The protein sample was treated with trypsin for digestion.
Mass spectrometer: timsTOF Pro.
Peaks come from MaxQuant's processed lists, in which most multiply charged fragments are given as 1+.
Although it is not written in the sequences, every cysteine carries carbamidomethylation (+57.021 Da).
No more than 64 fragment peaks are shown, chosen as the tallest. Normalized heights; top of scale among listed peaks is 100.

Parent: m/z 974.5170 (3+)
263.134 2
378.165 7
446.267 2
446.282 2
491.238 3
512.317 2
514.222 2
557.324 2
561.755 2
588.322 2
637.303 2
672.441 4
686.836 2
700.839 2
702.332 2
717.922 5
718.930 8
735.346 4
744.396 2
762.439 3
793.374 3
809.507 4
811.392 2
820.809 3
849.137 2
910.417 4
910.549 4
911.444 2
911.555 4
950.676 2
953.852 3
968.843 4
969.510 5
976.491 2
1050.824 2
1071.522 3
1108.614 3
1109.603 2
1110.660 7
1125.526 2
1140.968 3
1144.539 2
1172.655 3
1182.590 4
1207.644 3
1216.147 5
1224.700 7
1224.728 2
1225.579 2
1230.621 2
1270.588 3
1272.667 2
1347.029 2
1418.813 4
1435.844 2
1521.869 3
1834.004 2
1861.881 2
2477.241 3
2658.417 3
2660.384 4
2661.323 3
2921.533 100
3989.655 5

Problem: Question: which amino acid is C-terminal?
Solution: That is lysine (K).

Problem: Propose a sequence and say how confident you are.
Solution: {"YVDISENHITDISPLNSLTHLLWLK": "secure, 99%"}

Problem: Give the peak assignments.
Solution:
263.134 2 b2
378.165 7 b3
446.267 2 ?
446.282 2 y3
491.238 3 ?
512.317 2 y8^2+
514.222 2 ?
557.324 2 ?
561.755 2 ?
588.322 2 ?
637.303 2 ?
672.441 4 y5
686.836 2 ?
700.839 2 b12^2+
702.332 2 ?
717.922 5 y12^2+
718.930 8 ?
735.346 4 b13-H2O^2+
744.396 2 ?
762.439 3 ?
793.374 3 ?
809.507 4 y6
811.392 2 ?
820.809 3 ?
849.137 2 ?
910.417 4 ?
910.549 4 y7
911.444 2 ?
911.555 4 y7 isotope
950.676 2 ?
953.852 3 ?
968.843 4 prec-NH3^3+
969.510 5 ?
976.491 2 ?
1050.824 2 ?
1071.522 3 b9
1108.614 3 ?
1109.603 2 ?
1110.660 7 y9
1125.526 2 ?
1140.968 3 ?
1144.539 2 ?
1172.655 3 ?
1182.590 4 ?
1207.644 3 y21-NH3^2+
1216.147 5 y21^2+
1224.700 7 y10
1224.728 2 ?
1225.579 2 ?
1230.621 2 ?
1270.588 3 ?
1272.667 2 ?
1347.029 2 ?
1418.813 4 ?
1435.844 2 ?
1521.869 3 y13
1834.004 2 y16-NH3
1861.881 2 ?
2477.241 3 ?
2658.417 3 ?
2660.384 4 ?
2661.323 3 ?
2921.533 100 prec
3989.655 5 ?

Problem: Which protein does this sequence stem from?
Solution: Leucine-rich repeat-containing protein 23 (Lrrc23, O35125), residues 92 to 116.

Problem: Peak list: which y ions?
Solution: y3, y5, y6, y7, y8, y9, y10, y12, y13 and y21.

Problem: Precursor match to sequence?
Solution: We calculate m/z 974.5184, so the error is -1.5 ppm.

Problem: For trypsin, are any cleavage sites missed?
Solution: None present.